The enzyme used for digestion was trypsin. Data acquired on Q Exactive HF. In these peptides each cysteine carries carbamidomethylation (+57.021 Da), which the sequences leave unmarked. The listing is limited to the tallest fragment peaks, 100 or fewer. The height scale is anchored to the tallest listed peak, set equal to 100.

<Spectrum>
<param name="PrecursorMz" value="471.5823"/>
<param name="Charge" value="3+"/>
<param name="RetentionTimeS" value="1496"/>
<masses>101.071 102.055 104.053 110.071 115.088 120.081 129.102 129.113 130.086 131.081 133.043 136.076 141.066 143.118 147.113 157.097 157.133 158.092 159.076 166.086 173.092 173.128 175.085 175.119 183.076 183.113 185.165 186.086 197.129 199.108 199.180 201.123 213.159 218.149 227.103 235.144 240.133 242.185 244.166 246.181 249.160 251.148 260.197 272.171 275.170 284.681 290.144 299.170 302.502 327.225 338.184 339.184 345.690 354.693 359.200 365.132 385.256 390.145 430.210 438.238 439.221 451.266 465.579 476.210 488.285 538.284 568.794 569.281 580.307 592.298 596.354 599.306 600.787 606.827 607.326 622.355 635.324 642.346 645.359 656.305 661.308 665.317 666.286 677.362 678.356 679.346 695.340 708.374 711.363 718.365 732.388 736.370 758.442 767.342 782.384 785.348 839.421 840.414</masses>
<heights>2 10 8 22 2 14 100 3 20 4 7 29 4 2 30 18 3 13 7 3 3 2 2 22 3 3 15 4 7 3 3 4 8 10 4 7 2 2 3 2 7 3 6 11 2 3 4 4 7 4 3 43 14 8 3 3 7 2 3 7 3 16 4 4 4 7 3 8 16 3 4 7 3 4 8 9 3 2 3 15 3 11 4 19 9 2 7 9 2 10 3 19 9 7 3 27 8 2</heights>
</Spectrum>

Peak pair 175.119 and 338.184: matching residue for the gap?
It works out to 163.065, which fits tyrosine (Y) (residue mass 163.063).

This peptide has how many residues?
The peptide has 11 residues.

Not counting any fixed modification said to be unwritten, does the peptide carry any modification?
No reportable modification.

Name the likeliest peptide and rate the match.
EALREHPELYR
Reliability: firm, 99%

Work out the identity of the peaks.
102.06 is a1; 110.07 is immonium H; 129.11 is immonium R; 136.08 is immonium Y; 158.09 is y1-17; 173.09 is a2; 175.12 is y1; 183.08 is b2-18; 338.18 is y2; 339.18 is y5^2; 451.27 is y3; 465.58 is precursor-18^3; 538.28 is b9^2; 580.31 is y4; 599.31 is b5; 606.83 is y9^2; 642.35 is y10^2; 677.36 is y5; 708.37 is a6; 718.37 is b6-18; 736.37 is b6

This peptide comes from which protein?
CUB domain-containing protein (103315494, A0A7M7H7Q8), residues 35 to 45.

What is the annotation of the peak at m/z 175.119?
That peak, m/z 175.119, is y1: the last residue (R), charge 1+.

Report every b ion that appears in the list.
b5, b6 and b9.